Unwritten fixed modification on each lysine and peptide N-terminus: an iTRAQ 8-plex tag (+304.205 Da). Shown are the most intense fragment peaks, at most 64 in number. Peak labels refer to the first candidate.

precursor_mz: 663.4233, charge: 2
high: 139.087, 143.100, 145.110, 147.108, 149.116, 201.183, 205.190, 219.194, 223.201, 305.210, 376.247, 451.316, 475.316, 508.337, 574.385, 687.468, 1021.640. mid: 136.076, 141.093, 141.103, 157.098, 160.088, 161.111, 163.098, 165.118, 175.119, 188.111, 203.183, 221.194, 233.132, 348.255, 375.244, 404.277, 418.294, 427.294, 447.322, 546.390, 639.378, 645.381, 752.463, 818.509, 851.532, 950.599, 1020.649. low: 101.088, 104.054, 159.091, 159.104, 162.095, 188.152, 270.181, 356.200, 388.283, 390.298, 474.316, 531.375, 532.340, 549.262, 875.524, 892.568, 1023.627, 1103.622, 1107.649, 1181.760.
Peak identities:
mz,ion
104.054,imm M
305.210,whole tag
348.255,a1
376.247,b1
447.322,a2
451.316,y1
475.316,b2
508.337,y2
546.390,a3
574.385,b3
639.378,y3
687.468,b4
752.463,y4
818.509,b5
851.532,y5
875.524,b6
950.599,y6
Interpretation: AVVLMGK
Confidence in the match: 99%
Precursor mass error: -3.1 ppm; Cleavages seen: 6 of 6; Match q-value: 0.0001; Observed mass: 1324.832 Da; Order not shown by the fragments: none

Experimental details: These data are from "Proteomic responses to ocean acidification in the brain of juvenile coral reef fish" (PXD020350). Sample from Acanthochromis polyacanthus. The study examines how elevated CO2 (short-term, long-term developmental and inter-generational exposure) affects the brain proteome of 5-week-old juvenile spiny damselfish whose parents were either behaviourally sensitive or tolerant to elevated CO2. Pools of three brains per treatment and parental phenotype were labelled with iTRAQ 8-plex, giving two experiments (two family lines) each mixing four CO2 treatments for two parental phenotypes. The digest was prepared with trypsin. Measurements were performed with Q Exactive HF as the instrument.